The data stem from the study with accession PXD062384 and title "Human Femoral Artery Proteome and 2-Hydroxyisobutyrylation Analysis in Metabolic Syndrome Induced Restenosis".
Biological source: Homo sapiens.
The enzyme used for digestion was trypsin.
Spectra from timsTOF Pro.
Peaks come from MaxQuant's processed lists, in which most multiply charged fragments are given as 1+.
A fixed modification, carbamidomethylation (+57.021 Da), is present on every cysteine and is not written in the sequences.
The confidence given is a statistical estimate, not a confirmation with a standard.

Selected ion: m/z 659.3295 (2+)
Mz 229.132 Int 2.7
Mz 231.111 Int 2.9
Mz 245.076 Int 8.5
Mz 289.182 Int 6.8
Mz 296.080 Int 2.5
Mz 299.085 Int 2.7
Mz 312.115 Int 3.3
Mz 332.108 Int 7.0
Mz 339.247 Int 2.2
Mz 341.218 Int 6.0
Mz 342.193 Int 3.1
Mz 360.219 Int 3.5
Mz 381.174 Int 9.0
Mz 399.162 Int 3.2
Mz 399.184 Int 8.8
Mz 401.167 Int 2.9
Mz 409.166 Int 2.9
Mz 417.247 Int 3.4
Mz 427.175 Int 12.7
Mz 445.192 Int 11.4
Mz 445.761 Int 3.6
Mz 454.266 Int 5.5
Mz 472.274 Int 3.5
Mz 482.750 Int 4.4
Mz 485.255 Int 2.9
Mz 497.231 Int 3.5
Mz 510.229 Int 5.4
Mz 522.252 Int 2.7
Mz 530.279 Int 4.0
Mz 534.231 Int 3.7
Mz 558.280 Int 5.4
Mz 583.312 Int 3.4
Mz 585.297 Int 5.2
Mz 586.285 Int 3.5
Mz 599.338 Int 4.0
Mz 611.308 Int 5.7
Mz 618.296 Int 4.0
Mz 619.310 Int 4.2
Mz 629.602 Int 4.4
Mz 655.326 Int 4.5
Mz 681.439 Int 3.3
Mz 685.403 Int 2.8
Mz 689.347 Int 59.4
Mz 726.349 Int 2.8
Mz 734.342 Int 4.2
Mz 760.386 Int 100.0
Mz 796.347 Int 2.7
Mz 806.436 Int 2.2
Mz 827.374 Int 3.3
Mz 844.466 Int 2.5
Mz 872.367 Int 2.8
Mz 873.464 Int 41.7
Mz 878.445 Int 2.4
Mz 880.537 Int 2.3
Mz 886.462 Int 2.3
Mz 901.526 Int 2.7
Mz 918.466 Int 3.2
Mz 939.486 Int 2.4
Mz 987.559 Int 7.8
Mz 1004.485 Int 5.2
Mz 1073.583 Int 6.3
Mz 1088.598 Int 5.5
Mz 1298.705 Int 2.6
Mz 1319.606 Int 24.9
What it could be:
- EDSLLAAEEAAAK, 99%
Modifications: none
Elemental formula: C55H92N14O23
Calculated mass: 1316.6460 Da
Precursor error: -1.2 ppm
Matched intensity: 58%
Backbone bonds with an ion: 7 of 12
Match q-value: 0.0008
Protein: Isoform 6 of Tropomyosin alpha-1 chain (TPM1, P09493-6)
Protein positions: 68-80
Taxon: Homo sapiens
Precursor neutral mass: 1316.644 Da
Peptide ends: one end was not made by the enzyme
Annotation: 760.39 = y8; 689.35 = y7; 873.46 = y9; 427.18 = b4-H2O; 445.19 = b4; 245.08 = b2; 332.11 = b3; 289.18 = y3; 1073.58 = y11; 611.31 = b6-H2O; 558.28 = b5; 530.28 = a5; 360.22 = y4; 586.29 = y12-NH3^2+; 401.17 = internal AAEE